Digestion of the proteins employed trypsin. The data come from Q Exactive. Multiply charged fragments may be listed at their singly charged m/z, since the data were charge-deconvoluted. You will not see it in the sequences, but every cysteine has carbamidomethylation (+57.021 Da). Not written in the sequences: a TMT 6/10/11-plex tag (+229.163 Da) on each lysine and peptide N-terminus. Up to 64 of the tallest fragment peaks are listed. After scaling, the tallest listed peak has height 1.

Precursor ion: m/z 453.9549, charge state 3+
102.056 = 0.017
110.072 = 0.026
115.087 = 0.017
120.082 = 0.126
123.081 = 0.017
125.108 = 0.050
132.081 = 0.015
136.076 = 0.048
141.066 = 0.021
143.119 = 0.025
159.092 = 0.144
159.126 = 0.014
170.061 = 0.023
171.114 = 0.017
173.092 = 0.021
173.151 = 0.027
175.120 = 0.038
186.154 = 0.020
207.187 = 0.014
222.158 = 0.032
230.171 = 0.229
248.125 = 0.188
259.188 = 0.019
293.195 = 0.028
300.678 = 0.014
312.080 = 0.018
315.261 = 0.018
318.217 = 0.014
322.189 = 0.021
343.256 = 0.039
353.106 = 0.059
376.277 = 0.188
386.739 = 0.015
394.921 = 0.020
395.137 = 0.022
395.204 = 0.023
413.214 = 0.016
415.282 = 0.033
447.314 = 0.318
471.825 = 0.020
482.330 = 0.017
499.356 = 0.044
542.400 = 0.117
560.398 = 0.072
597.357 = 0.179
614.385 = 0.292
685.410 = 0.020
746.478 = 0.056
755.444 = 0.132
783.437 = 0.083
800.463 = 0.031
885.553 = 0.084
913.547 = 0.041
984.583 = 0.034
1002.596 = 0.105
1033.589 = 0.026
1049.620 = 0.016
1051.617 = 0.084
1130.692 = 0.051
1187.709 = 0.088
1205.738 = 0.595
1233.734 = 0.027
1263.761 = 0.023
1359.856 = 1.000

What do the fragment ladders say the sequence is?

The 3+ precursor at m/z 453.9549 corresponds to a neutral mass of 1358.843 Da.

y fragments, read from the C-terminus, starting with one water and one proton (19.018):
y1 376.277: +357.259 = K(+229.16)
y2 447.314: +71.037 = A
y3 560.398: +113.084 = L/I
y4 746.478: +186.080 = W
Subtracting the last y ion from MH+: 613.37 = a stretch that the mass alone does not identify

b series, read from the N-terminus, beginning at a proton (1.007):
b1 343.256: +342.249 = L/I with the terminal +229.16
b2 499.356: +156.100 = R
b3 614.385: +115.029 = D
b4 800.463: +186.078 = W
b5 913.547: +113.084 = L/I
b6 984.583: +71.036 = A
Last b ion to whole peptide (MH+, less water): 357.26 = K(+229.16)

The match is IRDWLAK (calculated mass 1358.844 Da). The mass differences alone cannot distinguish L from I.

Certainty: 99%
Peak assignments: Imm-W = 159.092 | tag ion = 230.171 | a1 = 315.261 | b1 = 343.256 | y1 = 376.277 | y2 = 447.314 | b2-NH3 = 482.330 | b2 = 499.356 | y3 = 560.398 | b3-NH3 = 597.357 | b3 = 614.385 | y4 = 746.478 | b4-NH3 = 783.437 | b4 = 800.463 | a5 = 885.553 | b5 = 913.547 | b6 = 984.583 | precursor = 1359.856